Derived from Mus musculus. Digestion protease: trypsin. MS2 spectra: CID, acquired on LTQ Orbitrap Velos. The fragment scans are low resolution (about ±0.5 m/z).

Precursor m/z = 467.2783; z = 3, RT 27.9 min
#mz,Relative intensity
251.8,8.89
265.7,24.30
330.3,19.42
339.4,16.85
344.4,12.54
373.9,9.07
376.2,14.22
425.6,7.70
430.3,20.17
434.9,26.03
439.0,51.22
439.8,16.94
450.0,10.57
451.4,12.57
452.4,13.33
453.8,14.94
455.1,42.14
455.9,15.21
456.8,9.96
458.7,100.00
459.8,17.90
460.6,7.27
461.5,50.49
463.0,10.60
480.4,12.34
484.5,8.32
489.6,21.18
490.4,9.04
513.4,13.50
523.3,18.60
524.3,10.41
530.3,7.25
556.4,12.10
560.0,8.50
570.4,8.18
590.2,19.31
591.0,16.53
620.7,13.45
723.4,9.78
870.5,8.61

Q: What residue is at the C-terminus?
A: Lysine (K).

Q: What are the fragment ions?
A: b2(2+) at 265.7 | b3(2+) or a1 at 339.4 | b4-18(2+) at 373.9 | y1 at 376.2 | b5-18(2+) at 430.3 | b5(2+) at 439.0 | parent-18(3+) at 461.5 | y2 at 523.3 | b2 at 530.3 | y4 at 723.4 | y5 at 870.5

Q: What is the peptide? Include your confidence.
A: [TMT6plex]-HYFSLFK[TMT6plex] [95%]

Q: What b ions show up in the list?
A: b2 and b5.

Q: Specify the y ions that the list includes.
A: y1, y2, y4 and y5.

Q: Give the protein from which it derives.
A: Interferon-activable protein 204 (Ifi204, P0DOV2), residues 20 to 26; the same sequence is also encoded elsewhere (other genes: 1).

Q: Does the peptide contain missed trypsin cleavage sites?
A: No.